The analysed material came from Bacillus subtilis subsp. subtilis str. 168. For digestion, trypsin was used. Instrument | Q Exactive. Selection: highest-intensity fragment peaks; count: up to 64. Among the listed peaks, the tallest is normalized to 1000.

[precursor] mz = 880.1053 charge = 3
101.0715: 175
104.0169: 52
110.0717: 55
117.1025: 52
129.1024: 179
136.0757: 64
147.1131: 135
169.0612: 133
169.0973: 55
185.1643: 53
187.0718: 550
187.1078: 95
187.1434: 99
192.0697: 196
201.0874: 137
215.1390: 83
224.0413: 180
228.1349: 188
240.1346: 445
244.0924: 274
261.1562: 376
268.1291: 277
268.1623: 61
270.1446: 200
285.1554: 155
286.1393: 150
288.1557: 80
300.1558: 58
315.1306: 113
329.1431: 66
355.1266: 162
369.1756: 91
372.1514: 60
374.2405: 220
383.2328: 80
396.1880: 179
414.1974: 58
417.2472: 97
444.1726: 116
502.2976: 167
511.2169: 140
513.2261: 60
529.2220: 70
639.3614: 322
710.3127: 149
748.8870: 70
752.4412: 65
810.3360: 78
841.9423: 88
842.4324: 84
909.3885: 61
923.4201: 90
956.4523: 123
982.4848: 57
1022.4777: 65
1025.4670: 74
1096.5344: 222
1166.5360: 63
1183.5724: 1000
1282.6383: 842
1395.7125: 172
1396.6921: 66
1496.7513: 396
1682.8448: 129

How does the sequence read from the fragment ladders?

A neutral mass of 2637.294 Da follows from the precursor at m/z 880.1053 with charge 3+.

y ladder from the C-terminus, baseline water + proton = 19.018:
y1 147.1131: +128.0953 = K
y2 261.1562: +114.0431 = N
y3 374.2405: +113.0843 = L/I
y4 502.2976: +128.0571 = Q
y5 639.3614: +137.0638 = H
y6 752.4412: +113.0798 = L/I
y8 982.4848: +230.0436 = a gap consistent with D + D
y9 1096.5344: +114.0496 = N
y10 1183.5724: +87.0380 = S
y11 1282.6383: +99.0659 = V
y12 1395.7125: +113.0742 = L/I
y13 1496.7513: +101.0388 = T
y 1682.8448: +186.0935 = possibly W, or S + V
Spacing between the final y ion and MH+: 955.46 = an unassigned stretch

For the b series, read from the N-terminus and start from a proton (1.007):
b 187.0718: +186.0645 = possibly W, or A + D, or E + G
b 286.1393: +99.0675 = V
b 414.1974: +128.0581 = Q
b 529.2220: +115.0246 = D

b 529.2220 plus y 1682.8448 differs from the neutral mass plus two protons by 427.24 = an unassigned stretch

Putting the steps together: <gap 186.0645>VQD<gap 427.24><gap 186.0935>TLVSN<gap 230.0436>LHQLNK. This is not a full sequence. L stands for leucine or isoleucine, which have the same mass.

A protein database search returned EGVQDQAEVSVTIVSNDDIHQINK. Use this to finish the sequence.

Gap 186.0645 -> EG (186.064)
Gap 427.24 -> QAEV (427.207)
Gap 186.0935 -> SV (186.100)
Gap 230.0436 -> DD (230.054)
Whole peptide: calculated 2637.288 Da, measured 2637.294.

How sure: 0.99
Peaks accounted for: 101.0715 immonium Q, 110.0717 immonium H, 129.1024 y1-H2O, 147.1131 y1, 169.0612 b2-H2O, 169.0973 VS-H2O internal, 187.0718 b2, 187.1078 VS internal, 187.1434 TI-CO internal, 201.0874 AE internal, 215.1390 TI internal, 228.1349 VQ internal, 244.0924 QD internal, 261.1562 y2, 268.1291 b3-H2O, 270.1446 SVT-H2O internal, 285.1554 GVQ internal, 286.1393 b3, 288.1557 SVT internal, 300.1558 AEV internal, 315.1306 DQA internal, 329.1431 QAE internal, 372.1514 QDQ internal, 374.2405 y3, 396.1880 b4-H2O, 414.1974 b4, 444.1726 DQAE internal, 502.2976 y4, 511.2169 b5-H2O, 529.2220 b5, 639.3614 y5, 710.3127 b7-H2O, 748.8870 y13++, 752.4412 y6, 841.9423 y15++, 982.4848 y8, 1025.4670 b10-H2O, 1096.5344 y9, 1166.5360 y10-NH3, 1183.5724 y10, 1282.6383 y11, 1395.7125 y12, 1496.7513 y13, 1682.8448 y15